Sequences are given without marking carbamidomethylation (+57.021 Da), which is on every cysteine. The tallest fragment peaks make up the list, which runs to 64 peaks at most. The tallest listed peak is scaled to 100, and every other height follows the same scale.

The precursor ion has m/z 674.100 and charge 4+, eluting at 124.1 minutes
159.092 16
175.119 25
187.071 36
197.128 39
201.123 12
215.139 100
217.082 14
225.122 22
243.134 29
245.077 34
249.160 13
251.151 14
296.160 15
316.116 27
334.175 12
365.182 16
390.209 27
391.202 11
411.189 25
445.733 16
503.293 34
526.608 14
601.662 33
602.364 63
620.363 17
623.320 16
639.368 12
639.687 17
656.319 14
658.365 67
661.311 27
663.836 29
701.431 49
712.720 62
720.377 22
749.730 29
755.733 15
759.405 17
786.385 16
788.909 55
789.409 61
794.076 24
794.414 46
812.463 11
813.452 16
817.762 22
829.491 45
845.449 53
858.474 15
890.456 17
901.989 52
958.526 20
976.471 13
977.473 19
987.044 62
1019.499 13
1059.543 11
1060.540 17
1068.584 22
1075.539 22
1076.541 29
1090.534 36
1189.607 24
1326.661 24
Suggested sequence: ELADEYGLLLHIHVAETKEEVER [confident]
PTMs: none
Chemical formula: C119H189N31O40
Theoretical neutral mass: 2692.3708 Da
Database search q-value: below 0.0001
Identified fragments: 175.119: y1, 187.071: internal-AD, 215.139: a2, 217.082: internal-DE-CO, 225.122: b2-H2O, 243.134: b2, 245.077: internal-DE, 251.151: internal-LH, 296.160: b3-H2O, 316.116: internal-ADE, 334.175: internal-YGL, 411.189: b4-H2O, 445.733: y7++, 601.662: y15+++, 658.365: y17+++, 661.311: y5, 663.836: y11++, 712.720: y18+++, 720.377: y12++, 755.733: y19+++, 788.909: y13++, 789.409: y6, 794.076: y20+++, 794.414: y20+++ 13C, 817.762: y21+++, 845.449: y14++, 890.456: y7, 901.989: y15++, 958.526: y16++, 987.044: y17++, 1019.499: y8, 1068.584: y18++, 1090.534: y9, 1189.607: y10, 1326.661: y11

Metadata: Material from Aquifex aeolicus was analysed. Recorded for this sample: strain: VF5; material: cells; medium: SME mineral medium with H2/CO2 and thiosulfate; time: late exponential phase; extract: soluble fraction. Proteolysis: trypsin. Spectra were acquired by HCD fragmentation; the instrument was Q Exactive.